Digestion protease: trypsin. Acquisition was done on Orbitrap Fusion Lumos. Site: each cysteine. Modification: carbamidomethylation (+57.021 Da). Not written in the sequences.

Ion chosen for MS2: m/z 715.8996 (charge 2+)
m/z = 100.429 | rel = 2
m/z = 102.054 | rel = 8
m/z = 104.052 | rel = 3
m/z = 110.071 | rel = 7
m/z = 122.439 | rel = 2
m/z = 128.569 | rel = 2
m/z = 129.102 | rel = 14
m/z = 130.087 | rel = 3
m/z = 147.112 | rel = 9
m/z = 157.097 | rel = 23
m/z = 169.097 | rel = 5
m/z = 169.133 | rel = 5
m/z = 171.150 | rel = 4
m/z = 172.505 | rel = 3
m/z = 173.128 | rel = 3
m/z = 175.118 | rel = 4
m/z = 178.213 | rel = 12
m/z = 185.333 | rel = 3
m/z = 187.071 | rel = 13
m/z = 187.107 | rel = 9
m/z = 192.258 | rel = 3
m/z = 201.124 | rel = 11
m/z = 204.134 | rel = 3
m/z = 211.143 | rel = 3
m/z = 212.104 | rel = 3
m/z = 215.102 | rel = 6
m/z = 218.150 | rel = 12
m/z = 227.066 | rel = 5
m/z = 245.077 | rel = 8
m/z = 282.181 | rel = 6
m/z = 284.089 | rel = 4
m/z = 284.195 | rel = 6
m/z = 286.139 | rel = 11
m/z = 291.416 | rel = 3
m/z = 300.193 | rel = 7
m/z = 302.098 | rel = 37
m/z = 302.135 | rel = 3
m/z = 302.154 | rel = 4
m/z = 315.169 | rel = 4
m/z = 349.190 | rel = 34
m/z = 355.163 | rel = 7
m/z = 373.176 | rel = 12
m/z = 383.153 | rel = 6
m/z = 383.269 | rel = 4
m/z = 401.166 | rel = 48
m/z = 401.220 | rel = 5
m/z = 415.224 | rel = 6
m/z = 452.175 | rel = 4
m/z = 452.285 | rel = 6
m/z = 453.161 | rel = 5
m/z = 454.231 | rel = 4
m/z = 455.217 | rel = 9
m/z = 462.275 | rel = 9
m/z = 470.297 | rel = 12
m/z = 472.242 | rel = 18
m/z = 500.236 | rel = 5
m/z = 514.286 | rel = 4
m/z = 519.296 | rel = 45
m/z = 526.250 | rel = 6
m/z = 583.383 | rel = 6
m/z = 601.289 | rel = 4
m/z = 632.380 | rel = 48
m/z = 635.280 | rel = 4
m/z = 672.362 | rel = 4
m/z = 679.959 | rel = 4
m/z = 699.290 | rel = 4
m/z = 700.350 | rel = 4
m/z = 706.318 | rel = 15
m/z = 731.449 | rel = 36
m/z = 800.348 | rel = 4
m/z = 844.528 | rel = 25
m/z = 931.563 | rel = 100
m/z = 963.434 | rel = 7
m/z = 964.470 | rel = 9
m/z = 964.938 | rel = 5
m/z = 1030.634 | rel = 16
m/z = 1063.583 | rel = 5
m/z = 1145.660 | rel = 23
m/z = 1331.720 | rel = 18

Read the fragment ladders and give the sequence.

Precursor at m/z 715.8996 and 2+, hence neutral mass 1429.785 Da.

y ladder, read from the C-terminal end, beginning with water plus a proton (19.018):
y1 147.112: +128.094 = K
y2 218.150: +71.038 = A
y3 349.190: +131.040 = M
y4 462.275: +113.085 = L/I
y5 519.296: +57.021 = G
y6 632.380: +113.084 = L/I
y7 731.449: +99.069 = V
y8 844.528: +113.079 = L/I
y9 931.563: +87.035 = S
y10 1030.634: +99.071 = V
y11 1145.660: +115.026 = D
y ion 1331.720: +186.060 = tentatively W, or A + D, or E + G, order unknown
Spacing between the final y ion and MH+: 99.07 = V

Reading from the N-terminal end, the b series starts at a proton (1.007):
b ion 157.097: +156.090 = tentatively R, or G + V, order unknown
b ion 286.139: +129.042 = E
b ion 401.166: +115.027 = D
b ion 500.236: +99.070 = V
b ion 700.350: +200.114 = tentatively L/I + S, or T + V, order unknown

The complement of y 1331.720 lies 57.02 from b 157.097: G

For the matched peptide, VGEDVSLVLGIMAK, the calculated mass is 1429.785 Da. Telling L from I takes more than these masses.

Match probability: 99%
Labelled peaks:
147.112: y1 +K
218.150: y2 +A
349.190: y3 +M
462.275: y4 +I
519.296: y5 +G
632.380: y6 +L
731.449: y7 +V
844.528: y8 +L
931.563: y9 +S
1030.634: y10 +V
1145.660: y11 +D
1331.720: y13 +GE
157.097: b2 +VG
286.139: b3 +E
401.166: b4 +D
500.236: b5 +V
700.350: b7 +SL
130.087: y1-NH3
201.124: y2-NH3
383.153: b4-H2O
129.102: a2
472.242: a5
169.097: internal VS-H2O
187.071: internal GE
187.107: internal VS
215.102: internal DV
227.066: internal ED-H2O
245.077: internal ED
282.181: internal VSL-H2O
284.089: internal GED-H2O
284.195: internal LGI
300.193: internal VSL
302.098: internal GED
302.135: internal DVS
302.154: internal GIM
102.054: immonium E
104.052: immonium M